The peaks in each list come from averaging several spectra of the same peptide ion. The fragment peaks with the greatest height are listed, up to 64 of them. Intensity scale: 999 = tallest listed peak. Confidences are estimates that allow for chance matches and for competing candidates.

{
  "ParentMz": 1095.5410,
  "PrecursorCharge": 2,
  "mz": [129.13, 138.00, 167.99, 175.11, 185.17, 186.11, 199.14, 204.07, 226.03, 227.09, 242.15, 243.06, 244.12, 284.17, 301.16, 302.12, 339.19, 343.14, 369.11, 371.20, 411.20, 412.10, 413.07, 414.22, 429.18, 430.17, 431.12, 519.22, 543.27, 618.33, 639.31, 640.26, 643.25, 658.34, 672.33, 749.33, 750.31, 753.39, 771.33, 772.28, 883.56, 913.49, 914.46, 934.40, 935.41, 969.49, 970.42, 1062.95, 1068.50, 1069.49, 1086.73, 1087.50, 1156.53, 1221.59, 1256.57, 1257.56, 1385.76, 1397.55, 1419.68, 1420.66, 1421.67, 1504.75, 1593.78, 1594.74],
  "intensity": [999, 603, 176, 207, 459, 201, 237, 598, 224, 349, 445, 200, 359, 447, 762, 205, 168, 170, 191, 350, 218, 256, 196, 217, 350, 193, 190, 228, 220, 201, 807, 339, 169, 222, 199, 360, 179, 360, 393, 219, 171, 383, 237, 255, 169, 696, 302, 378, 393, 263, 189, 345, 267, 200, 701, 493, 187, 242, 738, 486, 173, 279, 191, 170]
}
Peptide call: LKEGDEVYGMVSENPLQGPK
Conf.: very strong
Modified residues: none
Molecular formula: C95H152N24O33S
Calculated mass: 2189.0674 Da
Cleavages seen: 13 of 19
Peak labels: 129.13 [y1-H2O+], 226.03 [y2-H2O+], 227.09 [y2-NH3+], 242.15 [b2+], 244.12 [y2+], 301.16 [y3+], 343.14 [a3+], 371.20 [b3+], 411.20 [b4-NH3+ or y4-H2O+], 412.10 [y4-NH3+], 429.18 [y4+], 543.27 [b5+], 639.31 [y6+], 640.26 [y6+ iso1], 672.33 [b6+], 753.39 [y7+], 771.33 [b7+], 772.28 [b7+ iso1], 934.40 [b8+], 935.41 [b8+ iso1], 969.49 [y9+], 970.42 [y9+ iso1], 1068.50 [y10+], 1069.49 [y10+ iso1], 1086.73 [parent-H2O++], 1087.50 [parent-NH3++], 1221.59 [b11+], 1256.57 [y12+], 1257.56 [y12+ iso1], 1419.68 [y13+], 1420.66 [y13+ iso1]

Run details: Source species: Zea mays. The fragmentation method was HCD. Fragment tolerance: 0.5 m/z.